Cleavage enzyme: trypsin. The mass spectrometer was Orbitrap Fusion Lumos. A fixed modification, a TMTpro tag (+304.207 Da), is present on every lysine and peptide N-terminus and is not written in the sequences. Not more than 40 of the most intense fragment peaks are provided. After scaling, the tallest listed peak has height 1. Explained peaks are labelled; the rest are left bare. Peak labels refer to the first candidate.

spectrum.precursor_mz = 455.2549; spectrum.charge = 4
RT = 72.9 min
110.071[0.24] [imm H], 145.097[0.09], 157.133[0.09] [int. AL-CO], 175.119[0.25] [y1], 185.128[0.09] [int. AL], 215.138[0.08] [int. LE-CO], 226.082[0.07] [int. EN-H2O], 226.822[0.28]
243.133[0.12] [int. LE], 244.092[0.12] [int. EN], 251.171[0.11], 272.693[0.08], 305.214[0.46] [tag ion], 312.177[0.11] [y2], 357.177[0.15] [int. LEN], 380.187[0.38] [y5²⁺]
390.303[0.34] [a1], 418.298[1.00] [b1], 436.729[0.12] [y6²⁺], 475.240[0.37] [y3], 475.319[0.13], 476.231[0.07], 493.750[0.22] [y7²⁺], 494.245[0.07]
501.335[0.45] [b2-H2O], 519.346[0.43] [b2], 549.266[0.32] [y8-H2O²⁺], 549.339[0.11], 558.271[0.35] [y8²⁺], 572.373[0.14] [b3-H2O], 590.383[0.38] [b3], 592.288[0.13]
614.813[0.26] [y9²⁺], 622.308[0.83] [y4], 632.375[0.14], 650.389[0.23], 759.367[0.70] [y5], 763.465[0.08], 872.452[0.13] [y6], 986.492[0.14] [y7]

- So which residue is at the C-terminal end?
  It is arginine (R).

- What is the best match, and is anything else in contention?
  LTALENLHFYHR (99%)